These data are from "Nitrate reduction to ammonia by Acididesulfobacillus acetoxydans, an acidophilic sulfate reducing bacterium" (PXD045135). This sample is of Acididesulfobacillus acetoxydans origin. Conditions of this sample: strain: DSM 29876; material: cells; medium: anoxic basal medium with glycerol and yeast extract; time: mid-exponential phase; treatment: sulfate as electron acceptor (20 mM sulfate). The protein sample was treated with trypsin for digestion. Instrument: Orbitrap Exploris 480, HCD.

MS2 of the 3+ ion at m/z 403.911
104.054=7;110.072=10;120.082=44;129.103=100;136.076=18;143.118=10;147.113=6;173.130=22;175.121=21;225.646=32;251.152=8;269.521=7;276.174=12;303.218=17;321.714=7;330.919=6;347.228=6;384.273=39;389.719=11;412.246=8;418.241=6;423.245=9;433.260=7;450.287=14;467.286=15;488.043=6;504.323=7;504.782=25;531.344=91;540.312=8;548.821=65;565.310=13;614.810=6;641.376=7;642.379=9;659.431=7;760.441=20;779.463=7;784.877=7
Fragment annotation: 175.121 (y1 +R), 303.218 (y2 +K), 450.287 (y3 +F), 225.646 (y3^2), 565.310 (y4 +D), 467.286 (y7^2 +RVI), 548.821 (y8^2 +Y), 433.260 (b3 +LYR), 760.441 (b6 +VID), 540.312 (y8-NH3^2), 120.082 (imm(F)), 136.076 (imm(Y))
Sequences that fit: {"LYRVIDFKR": "99%"}
Modifications: none
Share of listed intensity explained: 38%
Backbone bonds with an ion: 7 of 8
Protein: Large ribosomal subunit protein uL2 (rplB, A0A8S0WLR4)
Location: 61-69
Measured neutral mass: 1208.711 Da